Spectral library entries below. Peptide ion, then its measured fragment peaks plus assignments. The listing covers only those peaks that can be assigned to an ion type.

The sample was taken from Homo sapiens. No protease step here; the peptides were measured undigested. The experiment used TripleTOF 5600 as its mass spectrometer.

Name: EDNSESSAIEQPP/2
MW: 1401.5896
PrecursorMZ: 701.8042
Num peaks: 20
116.07 11 y1
213.12 100 y2
323.17 7 y3-H2O
418.15 4 int(NSES)
428.15 13 b4-H2O
470.22 9 y4
557.19 5 b5-H2O
575.21 5 b5
644.23 5 b6-H2O
731.23 5 b7-H2O
749.26 7 b7
802.28 21 b8-H2O
820.31 10 b8
828.42 4 y8
915.37 7 b9-H2O
933.39 28 b9
1044.41 10 b10-H2O
1062.42 19 b10
1172.46 18 b11-H2O
1190.49 55 b11
Estimated probability: 99%